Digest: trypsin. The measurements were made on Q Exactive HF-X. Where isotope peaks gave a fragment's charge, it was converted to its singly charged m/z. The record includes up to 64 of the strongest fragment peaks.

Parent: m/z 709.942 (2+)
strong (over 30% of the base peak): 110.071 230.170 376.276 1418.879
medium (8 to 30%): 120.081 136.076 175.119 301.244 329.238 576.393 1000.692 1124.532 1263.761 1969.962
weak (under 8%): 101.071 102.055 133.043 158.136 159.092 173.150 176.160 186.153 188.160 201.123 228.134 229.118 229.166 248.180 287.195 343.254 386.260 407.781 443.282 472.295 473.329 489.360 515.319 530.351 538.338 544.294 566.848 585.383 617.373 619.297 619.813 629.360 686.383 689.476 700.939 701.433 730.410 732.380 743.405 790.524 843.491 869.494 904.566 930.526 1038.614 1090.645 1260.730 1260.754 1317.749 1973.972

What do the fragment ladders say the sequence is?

Since the precursor at m/z 709.942 has charge 2+, its neutral mass is 1417.869 Da.

From the C-terminus, the y series, with water plus one proton (19.018) as its origin:
y1 376.276: +357.258 = K(+229.16)
y2 489.360: +113.084 = L/I
y3 576.393: +87.033 = S
y4 689.476: +113.083 = L/I
y5 790.524: +101.048 = T
y6 904.566: +114.042 = N
y7 1090.645: +186.079 = W
Beyond the last y ion, up to the whole peptide (MH+): 328.23 = V with the terminal +229.16

b series, N-terminal residue first, counted from a proton (1.007):
b1 329.238: +328.231 = V with the terminal +229.16
b2 515.319: +186.081 = W
b3 629.360: +114.041 = N
b4 730.410: +101.050 = T
b5 843.491: +113.081 = L/I
b6 930.526: +87.035 = S
From the last b ion up to MH+ less water: 470.34 = a mass that would fit K(+229.16) + L/I

Match = (+229.16)-VWNTLSIK(+229.16), mass (calc.) = 1417.870 Da. The mass differences alone cannot distinguish L from I.

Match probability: 99%
Peak identities: 159.092 (imm(W)) | 230.170 (cleaved tag) | 301.244 (a1) | 329.238 (b1) | 376.276 (y1) | 489.360 (y2) | 515.319 (b2) | 576.393 (y3) | 629.360 (b3) | 689.476 (y4) | 700.939 (parent-H2O^2) | 701.433 (parent-NH3^2) | 730.410 (b4) | 790.524 (y5) | 843.491 (b5) | 904.566 (y6) | 930.526 (b6) | 1090.645 (y7) | 1418.879 (parent)